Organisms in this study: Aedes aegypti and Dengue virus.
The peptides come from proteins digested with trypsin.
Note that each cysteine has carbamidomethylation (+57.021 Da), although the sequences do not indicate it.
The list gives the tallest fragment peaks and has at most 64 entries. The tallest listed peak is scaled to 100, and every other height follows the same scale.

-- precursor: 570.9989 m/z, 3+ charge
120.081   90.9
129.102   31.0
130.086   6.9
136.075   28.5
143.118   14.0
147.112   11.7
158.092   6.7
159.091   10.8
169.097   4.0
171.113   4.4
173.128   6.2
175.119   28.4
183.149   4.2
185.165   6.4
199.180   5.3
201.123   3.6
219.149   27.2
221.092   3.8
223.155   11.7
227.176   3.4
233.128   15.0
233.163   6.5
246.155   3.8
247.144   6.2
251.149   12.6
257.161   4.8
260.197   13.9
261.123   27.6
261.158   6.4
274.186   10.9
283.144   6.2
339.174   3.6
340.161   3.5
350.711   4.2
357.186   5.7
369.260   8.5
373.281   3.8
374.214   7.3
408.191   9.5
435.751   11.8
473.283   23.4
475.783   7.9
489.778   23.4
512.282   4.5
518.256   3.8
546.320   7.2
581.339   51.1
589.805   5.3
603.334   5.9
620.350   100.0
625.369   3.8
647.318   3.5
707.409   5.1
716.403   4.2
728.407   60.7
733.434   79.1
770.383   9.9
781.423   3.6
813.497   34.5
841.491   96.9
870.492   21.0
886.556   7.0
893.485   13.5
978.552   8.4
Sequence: IVRPDFIHLFVQAR
Est. probability: 0.99
Monoisotopic mass: 1709.9729 Da; Error: +1.1 ppm; Explained intensity: 70%; Bond coverage: 10 of 13; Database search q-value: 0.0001; Neutral mass: 1709.975 Da; Residues the ladder does not order: I1-R3, P4-D5
Peak labels:
m/z 120.081: F immonium
m/z 158.092: y1-NH3+
m/z 175.119: y1+
m/z 185.165: a2+
m/z 219.149: internal FV-CO
m/z 223.155: internal IH-CO
m/z 233.163: internal FI-CO
m/z 246.155: y2+
m/z 247.144: internal FV
m/z 251.149: internal IH
m/z 261.158: internal FI
m/z 357.186: y3-NH3+
m/z 369.260: b3+
m/z 374.214: y3+
m/z 435.751: y7++
m/z 473.283: y4+
m/z 489.778: b8++
m/z 546.320: b9++
m/z 581.339: b5+
m/z 620.350: y5+
m/z 716.403: y6-NH3+
m/z 728.407: b6+
m/z 733.434: y6+
m/z 813.497: a7+
m/z 841.491: b7+
m/z 870.492: y7+
m/z 978.552: b8+